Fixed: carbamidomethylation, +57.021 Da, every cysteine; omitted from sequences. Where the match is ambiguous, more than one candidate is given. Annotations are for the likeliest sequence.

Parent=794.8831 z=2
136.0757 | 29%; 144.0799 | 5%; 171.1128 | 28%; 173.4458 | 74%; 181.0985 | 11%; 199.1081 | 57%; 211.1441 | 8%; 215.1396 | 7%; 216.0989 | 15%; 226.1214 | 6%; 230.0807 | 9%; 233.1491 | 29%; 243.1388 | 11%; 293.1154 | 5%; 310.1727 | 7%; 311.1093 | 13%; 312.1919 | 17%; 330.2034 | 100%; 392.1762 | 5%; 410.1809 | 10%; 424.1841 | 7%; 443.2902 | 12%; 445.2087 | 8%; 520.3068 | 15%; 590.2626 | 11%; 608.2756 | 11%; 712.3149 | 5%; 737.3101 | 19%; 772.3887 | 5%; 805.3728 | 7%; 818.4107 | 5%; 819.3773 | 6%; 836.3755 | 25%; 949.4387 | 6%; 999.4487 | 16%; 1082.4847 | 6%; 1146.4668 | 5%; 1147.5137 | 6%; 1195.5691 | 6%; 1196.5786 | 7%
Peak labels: y2 +TL 233.1491, y3 +P 330.2034, y4 +L 443.2902, b4 445.2087, b5 +Y 608.2756, b6 +E 737.3101, b7 +V 836.3755, b8 +Y 999.4487, b9 +M(+15.99) 1146.4668, y2-H2O 215.1396, y3-H2O 312.1919, b5-H2O 590.2626, b7-NH3++ 410.1809, b9-CH4SO 1082.4847, b10-CH4SO 1195.5691, internal PT-CO 171.1128, internal PT-H2O 181.0985, internal PT 199.1081, internal LP 211.1441, internal YE 293.1154, internal YM(+15.99) 311.1093, imm(Y) 136.0757, b10-CH4SO 13C 1196.5786
Proposed peptides: {"DSNKYEVYM(+15.99)LPTL": 0.99}
Monoisotopic mass: 1587.7491 Da
Error: +1.6 ppm
Intensity explained: 69%
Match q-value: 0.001
Taxon: Fusobacterium nucleatum
Precursor neutral mass: 1587.752 Da
Residues whose order the peaks leave open: D1-K4, T12-L13

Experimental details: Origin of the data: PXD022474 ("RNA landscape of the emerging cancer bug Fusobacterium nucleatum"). Sample origin: Fusobacterium nucleatum subsp. nucleatum ATCC 23726. Conditions of this sample: strain: ATCC 23726. Digestion was done with trypsin. Fragmentation: HCD; instrument: Orbitrap Fusion.